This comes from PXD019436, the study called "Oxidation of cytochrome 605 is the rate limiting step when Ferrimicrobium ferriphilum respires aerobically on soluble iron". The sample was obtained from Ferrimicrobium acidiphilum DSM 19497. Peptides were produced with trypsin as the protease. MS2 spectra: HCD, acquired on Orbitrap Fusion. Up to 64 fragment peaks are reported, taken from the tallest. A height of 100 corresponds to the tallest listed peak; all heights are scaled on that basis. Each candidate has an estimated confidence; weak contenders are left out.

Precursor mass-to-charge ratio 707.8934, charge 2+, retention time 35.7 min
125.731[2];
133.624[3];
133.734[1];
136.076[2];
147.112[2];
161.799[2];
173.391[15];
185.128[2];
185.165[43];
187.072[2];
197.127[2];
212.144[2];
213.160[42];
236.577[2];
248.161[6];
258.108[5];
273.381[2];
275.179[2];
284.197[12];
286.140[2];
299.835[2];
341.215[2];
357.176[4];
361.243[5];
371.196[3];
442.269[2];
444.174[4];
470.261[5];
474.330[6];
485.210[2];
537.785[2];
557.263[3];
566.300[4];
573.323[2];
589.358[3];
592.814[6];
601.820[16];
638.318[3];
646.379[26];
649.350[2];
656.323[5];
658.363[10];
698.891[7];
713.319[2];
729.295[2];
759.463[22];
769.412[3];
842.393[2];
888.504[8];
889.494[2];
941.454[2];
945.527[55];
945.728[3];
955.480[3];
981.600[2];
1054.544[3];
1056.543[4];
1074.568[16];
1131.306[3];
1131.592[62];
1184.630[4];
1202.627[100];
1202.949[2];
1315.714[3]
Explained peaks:
147.11 → y(1)
248.16 → y(2)
361.24 → y(3)
474.33 → y(4)
589.36 → y(5)
646.38 → y(6)
759.46 → y(7)
888.50 → y(8)
945.53 → y(9)
1074.57 → y(10)
537.79 → y(10) 2+
1131.59 → y(11)
566.30 → y(11) 2+
1202.63 → y(12)
601.82 → y(12) 2+
1315.71 → y(13)
658.36 → y(13) 2+
213.16 → b(2)
284.20 → b(3)
341.22 → b(4)
470.26 → b(5)
656.32 → b(7)
769.41 → b(8)
941.45 → b(10)
1054.54 → b(11)
592.81 → y(12)-H2O 2+
649.35 → y(13)-H2O 2+
638.32 → b(7)-H2O
185.17 → a(2)
442.27 → a(5)
698.89 → prec-H2O 2+
185.13 → int(LA)
187.07 → int(GE)
258.11 → int(AGE)
286.14 → int(LGD)
357.18 → int(GELG)
371.20 → int(LAGE)
Call: VLAGEGELGDLLTK (99%)
Mass error: +0.5 ppm
Share of listed intensity explained: 87%
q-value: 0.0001
Protein: Adenylosuccinate lyase (purB, A0A0D8FWF8)
Residues: 386-399
Neutral mass: 1413.772 Da